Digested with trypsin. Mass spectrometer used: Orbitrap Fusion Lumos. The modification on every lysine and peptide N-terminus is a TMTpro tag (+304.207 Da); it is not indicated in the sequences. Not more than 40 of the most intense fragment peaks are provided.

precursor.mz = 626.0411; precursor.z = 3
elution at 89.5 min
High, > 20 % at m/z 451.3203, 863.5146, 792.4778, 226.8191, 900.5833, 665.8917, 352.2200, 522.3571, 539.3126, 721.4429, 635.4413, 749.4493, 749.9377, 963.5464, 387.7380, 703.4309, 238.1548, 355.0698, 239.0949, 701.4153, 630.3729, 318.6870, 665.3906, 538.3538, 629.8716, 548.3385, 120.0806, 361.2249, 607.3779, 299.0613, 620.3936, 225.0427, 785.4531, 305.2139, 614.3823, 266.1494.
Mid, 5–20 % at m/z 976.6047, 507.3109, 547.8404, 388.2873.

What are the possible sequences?
SFPIVDVLSYK (high, 99%)

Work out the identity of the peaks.
| m/z | ion |
|---|---|
| 451.3203 | y1 +K |
| 614.3823 | y2 +Y |
| 701.4153 | y3 +S |
| 539.3126 | b2 +SF |
| 749.4493 | b4 +PI |
| 963.5464 | b6 +VD |
| 120.0806 | imm F |
| 305.2139 | intact tag |

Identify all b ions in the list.
b2, b4 and b6.

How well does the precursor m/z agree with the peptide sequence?
The m/z calculates to 626.0407, so the error is +0.6 ppm.

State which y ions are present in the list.
y1, y2 and y3.